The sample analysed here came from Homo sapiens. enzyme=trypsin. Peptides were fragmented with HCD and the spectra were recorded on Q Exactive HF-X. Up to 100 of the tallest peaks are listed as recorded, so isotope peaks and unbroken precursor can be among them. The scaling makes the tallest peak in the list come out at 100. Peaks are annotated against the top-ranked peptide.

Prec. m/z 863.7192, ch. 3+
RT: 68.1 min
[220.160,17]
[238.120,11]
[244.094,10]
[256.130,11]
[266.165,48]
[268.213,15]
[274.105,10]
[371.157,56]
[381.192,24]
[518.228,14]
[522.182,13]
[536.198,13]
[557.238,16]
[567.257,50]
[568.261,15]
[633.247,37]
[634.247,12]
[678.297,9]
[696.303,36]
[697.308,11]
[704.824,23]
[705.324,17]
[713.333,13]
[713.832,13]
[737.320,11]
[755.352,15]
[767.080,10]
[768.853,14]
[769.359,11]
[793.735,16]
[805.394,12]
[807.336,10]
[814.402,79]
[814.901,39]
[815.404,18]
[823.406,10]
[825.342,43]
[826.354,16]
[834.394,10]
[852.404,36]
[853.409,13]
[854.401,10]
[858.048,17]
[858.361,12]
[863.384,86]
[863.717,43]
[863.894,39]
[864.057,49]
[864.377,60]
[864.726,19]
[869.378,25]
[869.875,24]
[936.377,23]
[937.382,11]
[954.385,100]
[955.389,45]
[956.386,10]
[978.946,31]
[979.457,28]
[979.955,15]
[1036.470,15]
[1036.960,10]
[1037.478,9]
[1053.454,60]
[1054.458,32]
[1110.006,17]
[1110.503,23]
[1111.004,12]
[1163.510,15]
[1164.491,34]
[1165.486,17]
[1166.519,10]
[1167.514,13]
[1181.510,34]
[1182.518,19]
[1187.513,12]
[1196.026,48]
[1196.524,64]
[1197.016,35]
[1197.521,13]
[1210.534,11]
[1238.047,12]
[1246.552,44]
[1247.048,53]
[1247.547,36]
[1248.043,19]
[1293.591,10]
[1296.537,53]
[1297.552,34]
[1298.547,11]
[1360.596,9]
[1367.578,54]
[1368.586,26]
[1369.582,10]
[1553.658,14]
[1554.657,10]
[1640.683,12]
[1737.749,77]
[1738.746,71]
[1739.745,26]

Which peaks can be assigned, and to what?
[(220.160, "SK[Label:2H(4)] internal"), (238.120, "b3-18"), (244.094, "DQ internal"), (256.130, "b3"), (266.165, "y2"), (274.105, "TGD internal"), (371.157, "b4"), (381.192, "y3"), (518.228, "b5"), (557.238, "PSWAD internal"), (567.257, "y5"), (568.261, "y5 iso1"), (633.247, "b6"), (634.247, "b6 iso1"), (678.297, "y6-18"), (696.303, "y6"), (697.308, "y6 iso1"), (704.824, "b13^2"), (705.324, "b13^2 iso1"), (768.853, "b14^2"), (769.359, "b14^2 iso1"), (807.336, "y7-18"), (825.342, "y7"), (834.394, "b8-18"), (852.404, "b8"), (853.409, "b8 iso1"), (858.048, "prec-17^3"), (863.717, "prec^3"), (864.057, "prec^3 iso1"), (869.378, "y15^2"), (869.875, "y15^2 iso1"), (936.377, "y8-18"), (937.382, "y8-18 iso1"), (954.385, "y8"), (955.389, "y8 iso1"), (956.386, "y8 iso2"), (978.946, "y17^2"), (1053.454, "y9"), (1054.458, "y9 iso1"), (1110.006, "y19^2"), (1110.503, "y19^2 iso1"), (1111.004, "y19^2 iso2"), (1163.510, "y10-18"), (1164.491, "y10-17"), (1165.486, "y10-17 iso1"), (1167.514, "y20^2"), (1181.510, "y10"), (1182.518, "y10 iso1"), (1187.513, "y21-17^2"), (1196.026, "y21^2"), (1196.524, "y21^2 iso1"), (1197.016, "y21^2 iso2"), (1197.521, "y21^2 iso3"), (1246.552, "y22^2"), (1247.048, "y22^2 iso1"), (1247.547, "y22^2 iso2"), (1248.043, "y22^2 iso3"), (1293.591, "b12"), (1296.537, "y11"), (1367.578, "y12"), (1368.586, "y12 iso1"), (1369.582, "y12 iso2"), (1553.658, "y13"), (1554.657, "y13 iso1"), (1640.683, "y14"), (1737.749, "y15"), (1738.746, "y15 iso1"), (1739.745, "y15 iso2")]

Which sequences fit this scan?
  PTGDFDSK[Label:2H(4)]PSWADQVEEEGEDDK[Label:2H(4)]: high, 99%

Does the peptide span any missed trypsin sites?
Missed cleavages: none.

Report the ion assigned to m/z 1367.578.
The signal at m/z 1367.578 corresponds to y12, namely the last 12 residues (ADQVEEEGEDDK), charge 1+.

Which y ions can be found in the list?
y2, y3, y5, y6, y7, y8, y9, y10, y11, y12, y13, y14, y15, y17, y19, y20, y21 and y22.